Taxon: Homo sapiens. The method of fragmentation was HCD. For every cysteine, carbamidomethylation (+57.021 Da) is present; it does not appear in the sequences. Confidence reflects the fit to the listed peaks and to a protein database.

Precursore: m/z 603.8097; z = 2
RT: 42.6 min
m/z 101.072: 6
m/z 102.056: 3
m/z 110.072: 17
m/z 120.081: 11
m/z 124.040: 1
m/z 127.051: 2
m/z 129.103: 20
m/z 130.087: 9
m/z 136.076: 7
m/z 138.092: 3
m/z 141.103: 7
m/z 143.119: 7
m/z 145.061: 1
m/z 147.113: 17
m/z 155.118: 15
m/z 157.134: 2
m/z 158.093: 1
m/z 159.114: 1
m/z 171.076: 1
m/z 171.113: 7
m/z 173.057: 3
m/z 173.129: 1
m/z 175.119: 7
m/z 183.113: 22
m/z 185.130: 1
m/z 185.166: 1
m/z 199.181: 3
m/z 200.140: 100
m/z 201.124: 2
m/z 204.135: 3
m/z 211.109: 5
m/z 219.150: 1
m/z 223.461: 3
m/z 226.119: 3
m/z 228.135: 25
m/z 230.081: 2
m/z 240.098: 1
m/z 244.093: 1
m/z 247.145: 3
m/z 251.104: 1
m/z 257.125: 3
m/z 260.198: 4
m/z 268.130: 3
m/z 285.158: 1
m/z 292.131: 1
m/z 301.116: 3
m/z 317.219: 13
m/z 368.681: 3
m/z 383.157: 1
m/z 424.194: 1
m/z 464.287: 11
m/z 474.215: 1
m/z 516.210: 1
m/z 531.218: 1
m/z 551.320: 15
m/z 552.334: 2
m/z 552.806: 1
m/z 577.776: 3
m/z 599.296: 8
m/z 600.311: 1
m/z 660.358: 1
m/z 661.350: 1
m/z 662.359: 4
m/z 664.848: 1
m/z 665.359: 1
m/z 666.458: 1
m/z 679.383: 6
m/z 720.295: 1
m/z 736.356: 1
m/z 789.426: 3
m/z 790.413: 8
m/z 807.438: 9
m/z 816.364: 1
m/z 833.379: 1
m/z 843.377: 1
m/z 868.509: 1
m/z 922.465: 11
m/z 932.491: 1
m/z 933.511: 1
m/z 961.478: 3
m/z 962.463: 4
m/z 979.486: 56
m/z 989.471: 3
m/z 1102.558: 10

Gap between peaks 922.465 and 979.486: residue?
The interval measures 57.021 and matches glycine (G), residue mass 57.021.

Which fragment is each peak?
y1 +K = 147.113; y2 +I = 260.198; y3 +G = 317.219; y4 +F = 464.287; y5 +S = 551.320; y6 +Q = 679.383; y7 +Q = 807.438; y8 +D = 922.465; y9 +G = 979.486; b2 +NL = 228.135; b3 +G = 285.158; y1-H2O = 129.103; y1-NH3 = 130.087; y6-NH3 = 662.359; y7-H2O = 789.426; y7-NH3 = 790.413; y9-H2O = 961.478; y9-NH3 = 962.463; b2-NH3 = 211.109; b3-NH3 = 268.130; b4-NH3 = 383.157; a2 = 200.140; internal-LG-CO = 143.119; internal-GD-CO = 145.061; internal-LG = 171.113; internal-GD = 173.057; internal-DQ = 244.093; internal-QQ = 257.125; internal-SFG = 292.131; internal-GDQ = 301.116; imm Q = 101.072; imm F = 120.081

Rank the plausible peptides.
  NLGDQQSFGIK (0.99)

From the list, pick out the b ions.
b2 and b3.

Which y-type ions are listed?
y1, y2, y3, y4, y5, y6, y7, y8 and y9.